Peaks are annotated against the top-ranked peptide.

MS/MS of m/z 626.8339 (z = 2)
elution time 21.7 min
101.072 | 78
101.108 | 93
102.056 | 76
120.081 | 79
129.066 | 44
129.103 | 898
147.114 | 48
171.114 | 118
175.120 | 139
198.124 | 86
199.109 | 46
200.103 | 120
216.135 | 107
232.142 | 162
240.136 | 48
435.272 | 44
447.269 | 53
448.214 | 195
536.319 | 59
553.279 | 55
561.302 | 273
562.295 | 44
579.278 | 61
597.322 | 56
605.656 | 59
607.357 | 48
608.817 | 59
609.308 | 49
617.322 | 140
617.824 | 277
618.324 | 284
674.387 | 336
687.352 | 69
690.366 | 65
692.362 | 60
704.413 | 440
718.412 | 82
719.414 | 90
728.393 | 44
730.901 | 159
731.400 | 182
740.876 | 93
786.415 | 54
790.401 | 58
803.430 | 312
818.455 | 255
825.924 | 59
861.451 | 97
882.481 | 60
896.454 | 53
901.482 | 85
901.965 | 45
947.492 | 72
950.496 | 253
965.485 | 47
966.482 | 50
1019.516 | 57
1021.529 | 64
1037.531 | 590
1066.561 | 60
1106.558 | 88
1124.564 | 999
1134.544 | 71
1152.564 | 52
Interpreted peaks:
y10: 1124.564
y9: 1037.531
y6: 674.387
y7: 803.430
parent-17(2+): 618.324
parent-18(2+): 617.824
y5: 561.302
y8: 950.496
y4: 448.214
y2: 232.142
y1: 175.120
b2: 216.135
a1: 101.108
y10-18: 1106.558
b2-18: 198.124
imm. F: 120.081
imm. E: 102.056
b9: 1021.529
b5: 579.278
b6: 692.362
y9-18: 1019.516
b2-17: 199.109
Putative peptide: KSSFELLSEGR
Confidence: secure
Mods: none
Chemical formula: C54H89N15O19
Calculated monoisotopic mass: 1251.6459 Da
Backbone bonds with an ion: 9 of 10
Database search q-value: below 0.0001
Source protein: Electron transfer flavoprotein subunit alpha (DEACI_0460, A0A8S0WVS4)
Organism: Acididesulfobacillus acetoxydans
Neutral mass: 1251.653 Da
Residues whose order the peaks leave open: S8-E9

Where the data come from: Biological source: Acididesulfobacillus acetoxydans. Experimental condition: strain: DSM 29876; material: cells; medium: anoxic basal medium with glycerol and yeast extract; time: mid-exponential phase; treatment: sulfate as electron acceptor (20 mM sulfate). The digestion used trypsin. Instrument: Orbitrap Exploris 480 (fragmentation by HCD).